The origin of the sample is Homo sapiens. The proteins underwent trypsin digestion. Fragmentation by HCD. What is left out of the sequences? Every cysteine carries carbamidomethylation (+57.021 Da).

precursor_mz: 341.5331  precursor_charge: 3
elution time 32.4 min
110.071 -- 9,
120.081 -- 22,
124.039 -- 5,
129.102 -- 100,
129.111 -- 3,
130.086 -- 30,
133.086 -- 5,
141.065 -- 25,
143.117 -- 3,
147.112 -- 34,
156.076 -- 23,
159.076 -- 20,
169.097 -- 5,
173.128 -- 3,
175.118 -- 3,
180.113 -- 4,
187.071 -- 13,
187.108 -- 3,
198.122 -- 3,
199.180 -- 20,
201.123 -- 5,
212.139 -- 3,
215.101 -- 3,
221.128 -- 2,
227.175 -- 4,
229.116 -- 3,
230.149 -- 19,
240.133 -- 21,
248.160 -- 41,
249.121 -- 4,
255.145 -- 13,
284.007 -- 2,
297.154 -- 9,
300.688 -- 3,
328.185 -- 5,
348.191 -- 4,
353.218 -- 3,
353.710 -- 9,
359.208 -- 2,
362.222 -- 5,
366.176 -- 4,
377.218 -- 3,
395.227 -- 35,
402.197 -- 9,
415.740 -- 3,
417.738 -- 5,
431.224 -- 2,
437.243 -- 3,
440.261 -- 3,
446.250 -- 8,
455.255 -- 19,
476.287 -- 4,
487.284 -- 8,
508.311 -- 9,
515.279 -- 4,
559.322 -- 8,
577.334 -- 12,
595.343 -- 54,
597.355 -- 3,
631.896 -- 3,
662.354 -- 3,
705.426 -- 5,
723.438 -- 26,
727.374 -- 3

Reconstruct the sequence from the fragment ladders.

The 3+ precursor ion, m/z 341.5331, has neutral mass 1021.577 Da.

y series from the C-terminal end, starting value H2O + H+ (19.018):
y1 147.112: +128.094 = K
y2 248.160: +101.048 = T
y3 395.227: +147.067 = F
y4 508.311: +113.084 = L/I
y5 595.343: +87.032 = S
y6 723.438: +128.095 = K
Remaining mass between the last y ion and MH+: 299.15 = possibly L/I + W (order not shown)

The steps fix (299.15 Da)KSLFTK, where a mass stands for residues that they leave open. Leu and Ile weigh the same, so both are written L.

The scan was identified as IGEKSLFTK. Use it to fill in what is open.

Gap 299.15 -> IGE (299.148)
Its calculated mass is 1021.581 Da, and the precursor gives 1021.577.

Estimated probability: 99%
Matched peaks: 129.102 is y1-18 | 595.343 is y5 | 248.160 is y2 | 395.227 is y3 | 147.112 is y1 | 130.086 is y1-17 | 723.438 is y6 | 120.081 is imm(F) | 159.076 is internal GE-28 | 455.255 is y8^2 | 230.149 is y2-18 | 187.071 is internal GE | 577.334 is y5-18 | 508.311 is y4 | 402.197 is internal GEKS | 353.710 is y6-17^2 | 446.250 is y8-18^2 | 487.284 is a5 | 201.123 is internal SL | 362.222 is y6^2 | 705.426 is y6-18 | 417.738 is y7-18^2 | 515.279 is b5 | 348.191 is internal SLF | 249.121 is internal FT | 476.287 is internal KSLF | 377.218 is y3-18 | 143.117 is a2 | 353.218 is y6-18^2 | 173.128 is internal SL-28 | 221.128 is internal FT-28